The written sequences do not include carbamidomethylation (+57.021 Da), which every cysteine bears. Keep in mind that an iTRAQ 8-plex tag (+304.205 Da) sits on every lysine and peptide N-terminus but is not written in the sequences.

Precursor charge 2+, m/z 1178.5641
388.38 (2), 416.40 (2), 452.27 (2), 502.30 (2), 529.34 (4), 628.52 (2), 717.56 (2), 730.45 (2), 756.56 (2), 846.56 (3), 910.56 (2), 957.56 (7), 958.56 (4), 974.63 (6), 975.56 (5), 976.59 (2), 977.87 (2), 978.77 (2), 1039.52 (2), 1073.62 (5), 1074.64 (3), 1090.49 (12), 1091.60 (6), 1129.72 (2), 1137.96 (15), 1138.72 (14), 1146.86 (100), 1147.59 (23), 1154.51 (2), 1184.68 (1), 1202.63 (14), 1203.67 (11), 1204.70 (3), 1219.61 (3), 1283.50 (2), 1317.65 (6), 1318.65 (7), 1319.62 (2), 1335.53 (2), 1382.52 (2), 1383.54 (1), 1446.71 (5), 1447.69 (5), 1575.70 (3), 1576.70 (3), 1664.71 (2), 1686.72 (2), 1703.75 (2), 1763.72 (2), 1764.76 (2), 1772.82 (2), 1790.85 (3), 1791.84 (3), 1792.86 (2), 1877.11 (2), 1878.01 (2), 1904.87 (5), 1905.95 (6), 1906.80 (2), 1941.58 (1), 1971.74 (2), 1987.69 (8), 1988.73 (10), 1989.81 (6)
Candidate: M(+15.99)NSQEEDEVW(+31.99)QVIIGAR, probability 0.90
Chemical formula: C92[13C]7H158N27[15N]O36S | Monoisotopic mass: 2355.1319 Da | Explained intensity: 31% | Cleavages seen: 11 of 16 | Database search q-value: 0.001 | Measured neutral mass: 2355.114 Da | Residues whose order the peaks leave open: S3-Q4, Q11-V12, I14-R17
Labelled peaks:
388.38 2 unassigned
416.40 2 y(4)
452.27 2 b(1)
502.30 2 unassigned
529.34 4 y(5)
628.52 2 unassigned
717.56 2 unassigned
730.45 2 unassigned
756.56 2 y(7)
846.56 3 unassigned
910.56 2 unassigned
957.56 7 y(8)-NH3
958.56 4 y(8)-NH3 M+1
974.63 6 y(8)
975.56 5 unassigned
976.59 2 unassigned
977.87 2 unassigned
978.77 2 unassigned
1039.52 2 b(6)
1073.62 5 y(9)
1074.64 3 y(9) M+1
1090.49 12 unassigned
1091.60 6 unassigned
1129.72 2 unassigned
1137.96 15 unassigned
1138.72 14 unassigned
1146.86 100 unassigned
1147.59 23 unassigned
1154.51 2 b(7)
1184.68 1 y(10)-H2O
1202.63 14 y(10)
1203.67 11 y(10) M+1
1204.70 3 unassigned
1219.61 3 unassigned
1283.50 2 b(8)
1317.65 6 y(11)
1318.65 7 unassigned
1319.62 2 unassigned
1335.53 2 unassigned
1382.52 2 b(9)
1383.54 1 b(9) M+1
1446.71 5 y(12)
1447.69 5 y(12) M+1
1575.70 3 y(13)
1576.70 3 y(13) M+1
1664.71 2 unassigned
1686.72 2 y(14)-NH3
1703.75 2 unassigned
1763.72 2 unassigned
1764.76 2 unassigned
1772.82 2 y(15)-H2O
1790.85 3 y(15)
1791.84 3 y(15) M+1
1792.86 2 unassigned
1877.11 2 unassigned
1878.01 2 unassigned
1904.87 5 y(16)
1905.95 6 y(16) M+1
1906.80 2 unassigned
1941.58 1 unassigned
1971.74 2 unassigned
1987.69 8 unassigned
1988.73 10 unassigned
1989.81 6 unassigned

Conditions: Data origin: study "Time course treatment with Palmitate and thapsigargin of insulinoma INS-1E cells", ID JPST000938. The sample is from Rattus rattus. Sample details: material: INS-1E insulinoma cells; strain: INS-1E. The peptides come from proteins digested with trypsin. Acquired on LTQ Orbitrap Velos with CID. Fragment tolerance: 0.5 m/z.